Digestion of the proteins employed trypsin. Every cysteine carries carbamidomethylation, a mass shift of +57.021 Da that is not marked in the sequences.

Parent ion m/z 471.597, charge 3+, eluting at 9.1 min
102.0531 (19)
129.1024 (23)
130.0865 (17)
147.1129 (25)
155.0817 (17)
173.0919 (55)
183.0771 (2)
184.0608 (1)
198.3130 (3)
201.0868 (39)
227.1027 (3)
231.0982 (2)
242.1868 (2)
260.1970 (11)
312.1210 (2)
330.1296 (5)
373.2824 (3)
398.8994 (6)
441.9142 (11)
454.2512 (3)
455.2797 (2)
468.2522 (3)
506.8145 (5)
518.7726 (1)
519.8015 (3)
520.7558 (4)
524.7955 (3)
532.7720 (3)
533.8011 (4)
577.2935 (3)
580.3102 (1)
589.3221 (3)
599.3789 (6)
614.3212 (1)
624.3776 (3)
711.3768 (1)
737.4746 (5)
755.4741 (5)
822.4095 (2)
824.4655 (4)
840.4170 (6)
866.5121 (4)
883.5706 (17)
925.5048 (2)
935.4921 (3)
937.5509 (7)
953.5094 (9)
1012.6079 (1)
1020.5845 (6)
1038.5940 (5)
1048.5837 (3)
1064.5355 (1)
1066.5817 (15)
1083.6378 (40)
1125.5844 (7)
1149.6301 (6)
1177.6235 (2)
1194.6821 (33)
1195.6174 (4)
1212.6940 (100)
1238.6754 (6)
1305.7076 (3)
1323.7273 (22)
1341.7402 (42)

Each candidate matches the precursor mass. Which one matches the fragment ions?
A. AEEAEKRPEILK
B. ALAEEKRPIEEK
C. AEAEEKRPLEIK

Pick A, AEEAEKRPEILK.

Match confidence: firm, 99%
Peak assignments: 147.1129 is y1, 260.1970 is y2, 373.2824 is y3, 599.3789 is y5, 755.4741 is y6, 883.5706 is y7, 1012.6079 is y8, 506.8145 is y8^2, 1083.6378 is y9, 1212.6940 is y10, 1341.7402 is y11, 201.0868 is b2, 330.1296 is b3, 520.7558 is b9^2, 577.2935 is b10^2, 129.1024 is y1-H2O, 130.0865 is y1-NH3, 242.1868 is y2-H2O, 737.4746 is y6-H2O, 1194.6821 is y10-H2O, 1323.7273 is y11-H2O, 183.0771 is b2-H2O, 312.1210 is b3-H2O, 173.0919 is a2, 227.1027 is int. PE